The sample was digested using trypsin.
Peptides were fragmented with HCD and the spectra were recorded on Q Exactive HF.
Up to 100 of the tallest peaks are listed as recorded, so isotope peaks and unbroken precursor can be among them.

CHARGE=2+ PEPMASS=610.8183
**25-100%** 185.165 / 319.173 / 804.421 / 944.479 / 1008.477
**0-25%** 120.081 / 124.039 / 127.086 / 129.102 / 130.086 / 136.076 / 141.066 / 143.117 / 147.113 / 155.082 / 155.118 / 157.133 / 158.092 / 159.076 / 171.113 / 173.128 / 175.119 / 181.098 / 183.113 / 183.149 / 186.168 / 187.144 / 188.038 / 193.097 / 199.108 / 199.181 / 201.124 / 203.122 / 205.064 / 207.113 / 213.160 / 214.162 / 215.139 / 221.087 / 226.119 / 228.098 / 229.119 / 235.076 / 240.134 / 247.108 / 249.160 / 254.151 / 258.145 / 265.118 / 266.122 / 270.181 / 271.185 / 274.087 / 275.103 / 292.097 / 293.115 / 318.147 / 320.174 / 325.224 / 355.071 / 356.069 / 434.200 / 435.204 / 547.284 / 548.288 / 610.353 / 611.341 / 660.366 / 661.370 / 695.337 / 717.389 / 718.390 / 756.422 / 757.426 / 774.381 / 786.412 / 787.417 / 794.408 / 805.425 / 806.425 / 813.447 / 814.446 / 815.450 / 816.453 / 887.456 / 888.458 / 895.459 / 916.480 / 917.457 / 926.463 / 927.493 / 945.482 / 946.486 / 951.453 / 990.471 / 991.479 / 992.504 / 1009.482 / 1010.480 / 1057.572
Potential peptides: {"VIGM(ox)SGLLDGSR": "99%"}
Modified residues: oxidation on M4
Monoisotopic mass: 1219.6231 Da
Intensity explained: 71%
Bond coverage: 9 of 11
Order taken from the database: V1-I2, G10-S11
Assigned peaks:
ion	m/z
y1	175.119
y3	319.173
y4	434.200
y5	547.284
y6	660.366
y7	717.389
y8	804.421
y9	951.453
y10	1008.477
b2	213.160
b3	270.181
y1-NH3	158.092
y8-H2O	786.412
y9-CH4SO	887.456
y10-CH4SO	944.479
y10-H2O	990.471
b7-CH4SO	610.353
a2	185.165
int(IG-CO)	143.117
int(IG)	171.113
int(LD-CO)	201.124
int(GM(ox))	205.064
int(LD)	229.119
int(M(ox)S)	235.076
int(SGL-H2O)	240.134
int(SGL)	258.145
int(GM(ox)S-H2O)	274.087
int(GM(ox)S)	292.097
int(IGM(ox))	318.147
a2 iso1	186.168
b2 iso1	214.162
b3 iso1	271.185
y3 iso1	320.174
y4 iso1	435.204
y5 iso1	548.288
y6 iso1	661.370
y7 iso1	718.390
y8-H2O iso1	787.417
y8 iso1	805.425
y8 iso2	806.425
y9-CH4SO iso1	888.458
y10-CH4SO iso1	945.482
y10-CH4SO iso2	946.486
y10-H2O iso1	991.479
y10 iso1	1009.482
y10 iso2	1010.480